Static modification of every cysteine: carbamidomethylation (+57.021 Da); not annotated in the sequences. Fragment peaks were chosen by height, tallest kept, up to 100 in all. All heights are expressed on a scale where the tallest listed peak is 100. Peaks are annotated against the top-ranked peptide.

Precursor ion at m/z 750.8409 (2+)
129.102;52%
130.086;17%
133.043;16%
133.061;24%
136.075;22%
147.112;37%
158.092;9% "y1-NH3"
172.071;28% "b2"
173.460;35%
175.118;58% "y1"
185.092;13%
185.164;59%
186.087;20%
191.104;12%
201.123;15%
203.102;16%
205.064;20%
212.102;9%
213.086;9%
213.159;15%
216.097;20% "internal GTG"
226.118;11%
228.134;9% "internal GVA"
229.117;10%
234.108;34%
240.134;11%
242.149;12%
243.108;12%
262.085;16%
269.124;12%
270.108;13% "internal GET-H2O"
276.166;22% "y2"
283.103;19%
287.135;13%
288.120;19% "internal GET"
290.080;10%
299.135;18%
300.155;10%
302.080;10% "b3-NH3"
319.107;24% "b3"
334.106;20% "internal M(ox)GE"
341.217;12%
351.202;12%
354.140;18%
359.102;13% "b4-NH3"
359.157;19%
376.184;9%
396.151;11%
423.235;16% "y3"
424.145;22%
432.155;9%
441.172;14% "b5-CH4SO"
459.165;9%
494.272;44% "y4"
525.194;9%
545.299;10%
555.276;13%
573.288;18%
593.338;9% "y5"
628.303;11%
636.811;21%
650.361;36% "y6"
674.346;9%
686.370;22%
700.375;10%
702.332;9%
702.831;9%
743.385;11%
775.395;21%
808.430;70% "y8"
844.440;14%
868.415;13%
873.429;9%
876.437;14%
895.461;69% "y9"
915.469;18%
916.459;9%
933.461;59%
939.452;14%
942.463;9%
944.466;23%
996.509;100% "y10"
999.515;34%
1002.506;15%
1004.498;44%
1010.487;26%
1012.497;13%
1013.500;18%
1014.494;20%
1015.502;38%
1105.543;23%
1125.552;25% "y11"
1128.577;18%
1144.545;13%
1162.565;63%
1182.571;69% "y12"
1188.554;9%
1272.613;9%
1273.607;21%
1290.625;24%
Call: GNM(ox)GETSGTGVAFTR (prob. 99%)
PTMs: oxidation on M3; Elemental formula: C60H97N19O24S; Theoretical neutral mass: 1499.6675 Da; Explained intensity: 33%; Cleavages seen: 12 of 14; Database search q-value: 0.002; Measured neutral mass: 1499.667 Da; Cleavage: one end was not made by the enzyme

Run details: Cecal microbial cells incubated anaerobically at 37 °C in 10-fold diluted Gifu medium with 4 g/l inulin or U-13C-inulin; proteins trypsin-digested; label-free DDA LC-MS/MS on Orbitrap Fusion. Proteins were proteolysed with trypsin. Fragmentation: HCD; instrument: Orbitrap Fusion.